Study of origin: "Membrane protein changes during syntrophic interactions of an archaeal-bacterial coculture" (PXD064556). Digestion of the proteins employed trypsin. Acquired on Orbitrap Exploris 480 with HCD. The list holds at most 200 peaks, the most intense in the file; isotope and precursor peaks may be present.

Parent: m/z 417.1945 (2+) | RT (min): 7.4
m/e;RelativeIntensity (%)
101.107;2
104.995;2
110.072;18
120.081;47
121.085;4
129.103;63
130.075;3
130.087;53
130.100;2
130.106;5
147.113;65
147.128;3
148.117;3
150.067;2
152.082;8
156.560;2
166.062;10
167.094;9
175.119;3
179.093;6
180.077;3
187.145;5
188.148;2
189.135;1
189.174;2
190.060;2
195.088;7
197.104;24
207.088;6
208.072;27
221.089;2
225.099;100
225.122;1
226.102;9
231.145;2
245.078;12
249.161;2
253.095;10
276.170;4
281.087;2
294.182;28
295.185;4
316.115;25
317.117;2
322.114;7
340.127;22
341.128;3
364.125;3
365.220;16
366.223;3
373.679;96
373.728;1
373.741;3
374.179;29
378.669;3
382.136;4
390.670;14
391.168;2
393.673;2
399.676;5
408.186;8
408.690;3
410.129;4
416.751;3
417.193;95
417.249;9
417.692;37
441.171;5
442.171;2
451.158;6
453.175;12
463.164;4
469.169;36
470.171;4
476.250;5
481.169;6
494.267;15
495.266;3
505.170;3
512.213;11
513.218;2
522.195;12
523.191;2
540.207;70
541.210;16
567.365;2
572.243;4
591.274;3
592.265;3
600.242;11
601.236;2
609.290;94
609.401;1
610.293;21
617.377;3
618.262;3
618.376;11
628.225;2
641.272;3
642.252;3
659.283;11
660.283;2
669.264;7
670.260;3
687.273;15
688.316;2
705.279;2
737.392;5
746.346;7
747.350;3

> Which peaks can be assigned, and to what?
225.099 -> b2+, 373.679 -> y6++, 417.193 -> prec++, 609.290 -> y5+, 540.207 -> b5+, 147.113 -> y1+, 129.103 -> y1-H2O+, 130.087 -> y1-NH3+, 120.081 -> immonium F, 417.692 -> prec++ iso1, 469.169 -> b4+, 374.179 -> y6++ iso1, 294.182 -> y2+, 316.115 -> internal-DEA, 197.104 -> a2+, 340.127 -> b3+, 610.293 -> y5+ iso1, 110.072 -> immonium H, 365.220 -> y3+, 541.210 -> b5+ iso1, 494.267 -> y4+, 687.273 -> b6+, 453.175 -> internal-HDEA, 245.078 -> internal-DE, 522.195 -> b5-H2O+, 659.283 -> a6+, 512.213 -> a5+, 253.095 -> internal-HD, 226.102 -> b2+ iso1, 408.186 -> prec-H2O++, 746.346 -> y6+, 322.114 -> b3-H2O+, 669.264 -> b6-H2O+, 207.088 -> b2-H2O+, 451.158 -> b4-H2O+, 476.250 -> y4-H2O+, 441.171 -> a4+, 276.170 -> y2-H2O+, 121.085 -> immonium F iso1, 470.171 -> b4+ iso1, 382.136 -> internal-HDE, 295.185 -> y2+ iso1, 747.350 -> y6+ iso1, 408.690 -> prec-H2O++ iso1, 592.265 -> y5-NH3+, 341.128 -> b3+ iso1, 148.117 -> y1+ iso1, 591.274 -> y5-H2O+, 366.223 -> y3+ iso1, 364.125 -> internal-HDE-H2O, 101.107 -> immonium K, 660.283 -> a6+ iso1, 317.117 -> internal-DEA iso1, 513.218 -> a5+ iso1, 442.171 -> a4+ iso1

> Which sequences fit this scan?
SHDEAFK (confidence 0.99)